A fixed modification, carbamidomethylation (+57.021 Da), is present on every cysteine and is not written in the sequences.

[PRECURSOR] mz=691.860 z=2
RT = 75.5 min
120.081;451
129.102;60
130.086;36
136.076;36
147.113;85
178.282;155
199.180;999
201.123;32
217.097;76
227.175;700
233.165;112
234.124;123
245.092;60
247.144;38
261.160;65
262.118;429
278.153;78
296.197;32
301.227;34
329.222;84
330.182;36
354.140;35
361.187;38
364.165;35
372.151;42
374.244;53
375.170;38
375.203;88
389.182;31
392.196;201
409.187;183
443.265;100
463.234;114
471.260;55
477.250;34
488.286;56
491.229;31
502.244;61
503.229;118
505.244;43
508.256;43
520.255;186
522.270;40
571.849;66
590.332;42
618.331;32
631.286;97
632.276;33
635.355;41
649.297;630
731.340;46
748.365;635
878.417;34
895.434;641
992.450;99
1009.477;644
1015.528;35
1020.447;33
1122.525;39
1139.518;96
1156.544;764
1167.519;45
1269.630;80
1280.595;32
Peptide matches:
- LLFNFVEQNMK	confident, 99%
Modified residues: none
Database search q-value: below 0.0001
Protein: Protein mono-ADP-ribosyltransferase PARP14 (PARP14, Q460N5)
Position in protein: 660-670
Organism: Homo sapiens
Neutral mass: 1381.705 Da
Residues the ladder does not order: none
Peak labels: a2+ (199.18) | y9+ (1156.54) | b2+ (227.18) | y8+ (1009.48) | y7+ (895.43) | y6+ (748.37) | y5+ (649.30) | imm(F) (120.08) | int FN (262.12) | y3+ (392.20) | y4+ (520.26) | int FNF (409.19) | int FN-CO (234.12) | y4-NH3+ (503.23) | int LF-CO (233.17) | y8-NH3+ (992.45) | y5-H2O+ (631.29) | y9-NH3+ (1139.52) | int LFN (375.20) | y1+ (147.11) | y10+ (1269.63) | y2+ (278.15) | int LF (261.16) | y4-H2O+ (502.24) | y1-H2O+ (129.10) | b4+ (488.29) | b4-NH3+ (471.26) | b3+ (374.24) | y6-NH3+ (731.34) | int FNFV (508.26) | y8++ (505.24) | int EQN (372.15) | b5+ (635.36) | int LFNF (522.27) | int FV (247.14) | y3-NH3+ (375.17) | int NFV (361.19) | y1-NH3+ (130.09) | int EQN-H2O (354.14) | y5-NH3+ (632.28) | b5-NH3+ (618.33)

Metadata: Biological source: Homo sapiens. Sample conditions: strain: U2OS; material: cells; genotype: overexpression of TMEM55B-GFP; extract: GFP immunoprecipitation, gel bands. The proteins underwent trypsin digestion. Fragmentation was carried out by HCD, with Orbitrap Fusion Lumos as the instrument.